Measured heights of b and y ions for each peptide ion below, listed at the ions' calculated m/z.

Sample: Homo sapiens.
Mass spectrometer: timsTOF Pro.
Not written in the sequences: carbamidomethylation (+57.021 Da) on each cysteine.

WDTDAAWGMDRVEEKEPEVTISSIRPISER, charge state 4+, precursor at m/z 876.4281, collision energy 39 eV
391.194/744 = y3 | 403.161/9341 = b3 |
518.188/3801 = b4 | 679.394/5122 = y12^2+ |
743.915/8345 = y13^2+ | 792.441/6777 = y14^2+ |
856.963/10000 = y15^2+ | 903.363/4133 = b8 |
960.415/7271 = b16^2+ | 985.531/2644 = y17^2+ |
1034.404/5703 = b9 | 1457.740/744 = y25^2+

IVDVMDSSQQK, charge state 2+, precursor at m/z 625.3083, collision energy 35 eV
275.171/7856 = y2 | 328.187/10000 = b3 |
427.255/7856 = b4 | 490.262/8838 = y4 |
692.321/5444 = y6 | 823.361/5356 = y7 |
1037.457/9731 = y9 | 1136.525/7412 = y10

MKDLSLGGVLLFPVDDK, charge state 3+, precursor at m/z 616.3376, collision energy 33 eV
262.140/5742 = y2 | 377.167/5835 = y3 |
573.288/3333 = y5 | 720.356/5044 = y6 |
802.413/3704 = b8 | 833.440/2361 = y7 |
901.481/3057 = b9 | 946.524/10000 = y8 |
1014.565/3657 = b10

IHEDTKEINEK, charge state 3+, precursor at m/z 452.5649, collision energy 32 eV
380.193/10000 = b3 | 390.198/7002 = y3 |
495.220/2167 = b4 | 503.282/5752 = y4 |
632.325/4167 = y5

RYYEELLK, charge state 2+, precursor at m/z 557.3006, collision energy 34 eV
260.197/3350 = y2 | 502.324/2625 = y4 |
612.278/7466 = b4 | 741.320/10000 = b5 |
794.429/1720 = y6 | 854.404/3755 = b6 |
957.493/2307 = y7 | 967.488/4163 = b7

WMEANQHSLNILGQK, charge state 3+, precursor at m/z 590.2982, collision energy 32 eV
332.193/5635 = y3 | 558.361/3015 = y5 |
632.250/5078 = b5 | 661.862/7300 = y12^2+ |
672.404/5796 = y6 | 726.384/6587 = y13^2+ |
785.488/7065 = y7 | 791.904/10000 = y14^2+ |
872.520/7065 = y8 | 897.367/3491 = b7 |
984.399/1508 = b8 | 1009.579/1587 = y9

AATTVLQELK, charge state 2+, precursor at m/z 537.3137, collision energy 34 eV
260.197/4482 = y2 | 517.298/5034 = y4 |
630.382/7656 = y5 | 729.451/8481 = y6 |
830.498/8413 = y7 | 931.546/10000 = y8

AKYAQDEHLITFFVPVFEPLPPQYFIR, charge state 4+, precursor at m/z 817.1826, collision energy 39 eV
412.227/1393 = y6^2+ | 460.753/7344 = y7^2+ |
472.217/5781 = b8^2+ | 565.821/3501 = y9^2+ |
585.301/4641 = b10^2+ | 598.335/2786 = y4 |
635.825/2194 = b11^2+ | 677.325/1814 = b6 |
709.359/4683 = b12^2+ | 726.393/3672 = y5 |
782.893/5864 = b13^2+ | 801.938/1224 = y13^2+ |
806.368/2194 = b7 | 823.446/4937 = y6 |
832.428/5825 = b14^2+ | 920.499/10000 = y7 |
930.488/4304 = b16^2+ | 1004.022/2573 = b17^2+ |
1033.583/2532 = y8 | 1130.636/3672 = y9 |
1169.595/1393 = b10 | 1602.868/2363 = y13

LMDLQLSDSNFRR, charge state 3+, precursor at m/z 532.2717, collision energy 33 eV
360.159/6113 = b3 | 441.215/6113 = y7^2+ |
497.757/10000 = y8^2+ | 601.301/4077 = b5 |
618.328/5479 = y10^2+ | 675.842/6304 = y11^2+ |
679.363/3250 = y5 | 741.362/5161 = y12^2+ |
794.390/2739 = y6 | 881.422/6304 = y7

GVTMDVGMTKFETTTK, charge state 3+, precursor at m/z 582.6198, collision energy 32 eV
248.160/4258 = y2 | 349.208/5811 = y3 |
572.289/10000 = y10^2+ | 621.824/10000 = y11^2+ |
648.802/608 = b12^2+ | 726.367/4121 = y6 |
744.857/4932 = y13^2+ | 795.381/5405 = y14^2+ |
1143.571/3582 = y10 | 1357.667/2974 = y12

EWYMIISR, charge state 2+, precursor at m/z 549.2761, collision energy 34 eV
262.151/5024 = y2 | 316.129/3687 = b2 |
375.235/7095 = y3 | 488.319/6499 = y4 |
610.233/2627 = b4 | 619.360/10000 = y5 |
782.423/6499 = y6 | 968.502/2258 = y7